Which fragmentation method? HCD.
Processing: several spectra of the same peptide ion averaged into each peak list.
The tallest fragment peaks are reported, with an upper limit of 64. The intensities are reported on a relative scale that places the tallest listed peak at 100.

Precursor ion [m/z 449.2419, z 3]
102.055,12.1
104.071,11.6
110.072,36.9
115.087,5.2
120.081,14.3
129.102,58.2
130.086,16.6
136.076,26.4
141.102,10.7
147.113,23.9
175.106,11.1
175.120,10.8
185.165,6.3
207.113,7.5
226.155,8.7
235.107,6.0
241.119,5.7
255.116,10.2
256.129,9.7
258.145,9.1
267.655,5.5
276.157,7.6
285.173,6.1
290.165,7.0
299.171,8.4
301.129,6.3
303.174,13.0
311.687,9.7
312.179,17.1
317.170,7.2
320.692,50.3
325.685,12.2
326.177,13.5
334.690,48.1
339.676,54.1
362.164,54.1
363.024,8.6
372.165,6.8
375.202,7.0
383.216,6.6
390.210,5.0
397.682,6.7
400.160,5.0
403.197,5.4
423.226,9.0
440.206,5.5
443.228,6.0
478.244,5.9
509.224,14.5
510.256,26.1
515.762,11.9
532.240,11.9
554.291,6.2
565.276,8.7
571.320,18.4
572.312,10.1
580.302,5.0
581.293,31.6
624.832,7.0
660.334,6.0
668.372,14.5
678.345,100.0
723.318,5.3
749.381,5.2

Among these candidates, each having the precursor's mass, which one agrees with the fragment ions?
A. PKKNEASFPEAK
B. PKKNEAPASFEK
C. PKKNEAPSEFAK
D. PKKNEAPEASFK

(B)
Matched b and y ion counts: 10 for A, 14 for B, 12 for C and 12 for D.

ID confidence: high, 99%
Ion assignments:
102.06 imm(E)
120.08 imm(F)
129.10 y1-H2O
130.09 y1-NH3
147.11 y1
207.11 internal-SF-CO
226.16 b2
235.11 internal-SF
256.13 internal-PAS
258.15 y2-H2O
276.16 y2
290.17 b5-H2O(2+)
299.17 b5(2+)
325.69 b6-H2O(2+)
326.18 b6-NH3(2+)
334.69 b6(2+)
339.68 y6(2+)
383.22 b7(2+)
403.20 internal-PASF
423.23 y3
443.23 internal-KNEA
510.26 y4
532.24 internal-PASFE
580.30 b5-NH3
581.29 y5
624.83 y11(2+)
660.33 y6-H2O
668.37 b6
678.35 y6
749.38 y7